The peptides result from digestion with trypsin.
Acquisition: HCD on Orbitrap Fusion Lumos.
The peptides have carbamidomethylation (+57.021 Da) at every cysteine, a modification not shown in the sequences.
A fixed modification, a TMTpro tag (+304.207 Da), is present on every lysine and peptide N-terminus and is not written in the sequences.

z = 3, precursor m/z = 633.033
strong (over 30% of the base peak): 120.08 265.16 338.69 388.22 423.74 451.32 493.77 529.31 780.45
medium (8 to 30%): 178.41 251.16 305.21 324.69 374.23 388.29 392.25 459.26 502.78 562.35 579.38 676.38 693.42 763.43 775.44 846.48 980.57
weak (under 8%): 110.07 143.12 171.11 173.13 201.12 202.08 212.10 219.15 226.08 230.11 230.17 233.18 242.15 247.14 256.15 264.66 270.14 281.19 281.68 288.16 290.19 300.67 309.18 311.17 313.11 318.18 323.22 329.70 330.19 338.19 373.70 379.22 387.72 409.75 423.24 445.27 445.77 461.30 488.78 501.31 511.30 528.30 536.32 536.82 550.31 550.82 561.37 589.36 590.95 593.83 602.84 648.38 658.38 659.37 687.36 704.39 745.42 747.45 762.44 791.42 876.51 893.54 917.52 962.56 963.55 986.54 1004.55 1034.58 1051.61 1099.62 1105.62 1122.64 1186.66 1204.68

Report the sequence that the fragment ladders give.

A neutral mass of 1896.077 Da follows from the precursor at m/z 633.033 with charge 3+.

y series (read from the C-terminus; start 19.018, water plus a proton):
y1 451.32: +432.30 = K(+304.21)
y2 579.38: +128.06 = Q
y3 693.42: +114.04 = N
y4 780.45: +87.03 = S
y5 893.54: +113.09 = L/I
y6 980.57: +87.03 = S
y7 1051.61: +71.04 = A
y8 1122.64: +71.03 = A
The gap from the last y ion to the whole peptide (MH+) is 774.44, which corresponds to a gap of unknown composition

b series, read from the N-terminus, starting from a proton (1.007):
b1 392.25: +391.24 = S with the terminal +304.21
b2 529.31: +137.06 = H
b3 676.38: +147.07 = F
b4 775.44: +99.06 = V
b5 846.48: +71.04 = A
b6 917.52: +71.04 = A
b7 1004.55: +87.03 = S

So the match is SHFVAASLSNQK, and its mass works out to 1896.071 Da. The ladders do not distinguish L from I.

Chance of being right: 0.99
Ions assigned:
- H immonium, 110.07
- F immonium, 120.08
- internal VA-CO, 143.12
- internal VA, 171.11
- internal SL-CO, 173.13
- internal SL, 201.12
- internal SN, 202.08
- internal AAS-H2O, 212.10
- internal FV-CO, 219.15
- internal AAS, 230.11
- internal VAA, 242.15
- internal FV, 247.14
- b2-H2O++, 256.15
- b2++, 265.16
- internal SLS-H2O, 270.14
- y2-NH3++, 281.68
- internal SLS, 288.16
- y2++, 290.19
- tag ion, 305.21
- internal FVA, 318.18
- b3++, 338.69
- b4-H2O++, 379.22
- b4++, 388.22
- b1, 392.25
- b5++, 423.74
- y1, 451.32
- b6++, 459.26
- b7-H2O++, 493.77
- a2, 501.31
- b7++, 502.78
- b2-H2O, 511.30
- b2, 529.31
- b8-H2O++, 550.31
- y2-H2O, 561.37
- y2-NH3, 562.35
- y2, 579.38
- b9-H2O++, 593.83
- b9++, 602.84
- a3, 648.38
- b3, 676.38
- y3, 693.42
- a4, 747.45
- y4-H2O, 762.44
- y4-NH3, 763.43
- b4, 775.44
- y4, 780.45
- b5, 846.48
- y5-NH3, 876.51
- y5, 893.54
- b6, 917.52
- y6-H2O, 962.56
- y6-NH3, 963.55
- y6, 980.57
- b7-H2O, 986.54
- b7, 1004.55
- y7-NH3, 1034.58
- y7, 1051.61
- b8-H2O, 1099.62
- y8-NH3, 1105.62
- y8, 1122.64
- b9-H2O, 1186.66